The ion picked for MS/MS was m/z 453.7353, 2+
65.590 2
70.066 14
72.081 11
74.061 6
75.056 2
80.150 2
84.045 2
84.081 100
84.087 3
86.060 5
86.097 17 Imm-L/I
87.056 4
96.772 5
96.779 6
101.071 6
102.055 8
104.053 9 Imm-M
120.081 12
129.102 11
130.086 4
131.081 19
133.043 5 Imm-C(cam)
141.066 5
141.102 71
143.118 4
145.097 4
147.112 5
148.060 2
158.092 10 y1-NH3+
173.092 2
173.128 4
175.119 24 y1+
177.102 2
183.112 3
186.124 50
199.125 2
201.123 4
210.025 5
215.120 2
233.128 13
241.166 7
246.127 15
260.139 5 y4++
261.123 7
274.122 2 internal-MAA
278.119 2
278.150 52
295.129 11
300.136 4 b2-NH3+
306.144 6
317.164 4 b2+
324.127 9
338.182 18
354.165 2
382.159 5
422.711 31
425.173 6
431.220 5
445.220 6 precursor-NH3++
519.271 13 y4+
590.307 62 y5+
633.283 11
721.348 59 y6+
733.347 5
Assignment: K[Carbamidomethyl]MAAC[Carbamidomethyl]LR (50%); or [Carbamidomethyl]-KMAAC[Carbamidomethyl]LR (40%)
Observed mass: 905.456 Da

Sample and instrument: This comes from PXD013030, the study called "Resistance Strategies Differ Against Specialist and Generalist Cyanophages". Experimental condition: organism: Synechococcus; treatment: cyanophage infection. Enzyme used for proteolysis: trypsin. Setup: Q Exactive, HCD.